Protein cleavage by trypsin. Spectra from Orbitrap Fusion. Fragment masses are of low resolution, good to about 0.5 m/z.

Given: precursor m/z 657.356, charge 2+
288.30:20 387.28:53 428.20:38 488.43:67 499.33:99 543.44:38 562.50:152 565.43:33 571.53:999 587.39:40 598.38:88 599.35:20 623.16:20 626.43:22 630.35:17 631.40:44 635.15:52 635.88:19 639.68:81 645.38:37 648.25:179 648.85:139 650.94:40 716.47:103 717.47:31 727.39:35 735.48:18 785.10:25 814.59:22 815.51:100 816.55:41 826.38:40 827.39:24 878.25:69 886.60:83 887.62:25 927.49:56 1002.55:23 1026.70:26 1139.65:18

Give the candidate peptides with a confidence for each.
GDPGTAVEVTVLR (99%)

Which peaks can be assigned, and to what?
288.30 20 y2
387.28 53 y3
428.20 38 b5
488.43 67 y4
499.33 99 b6
543.44 38 ?
562.50 152 y11-H2O++
565.43 33 ?
571.53 999 y11++
587.39 40 y5
598.38 88 b7
599.35 20 b7 iso1
623.16 20 ?
626.43 22 ?
630.35 17 ?
631.40 44 ?
635.15 52 ?
635.88 19 ?
639.68 81 ?
645.38 37 ?
648.25 179 parent-H2O++
648.85 139 ?
650.94 40 ?
716.47 103 y6
717.47 31 y6 iso1
727.39 35 b8
735.48 18 ?
785.10 25 ?
814.59 22 ?
815.51 100 y7
816.55 41 y7 iso1
826.38 40 b9
827.39 24 b9 iso1
878.25 69 ?
886.60 83 y8
887.62 25 y8 iso1
927.49 56 b10
1002.55 23 ?
1026.70 26 ?
1139.65 18 b12

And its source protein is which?
Carboxyl-terminal protease (B2M23_14155, A0AAC9QVR0), residues 170 to 182; the same sequence is also encoded elsewhere (other genes: 1).

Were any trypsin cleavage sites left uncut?
It has none.

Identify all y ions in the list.
y2, y3, y4, y5, y6, y7, y8 and y11.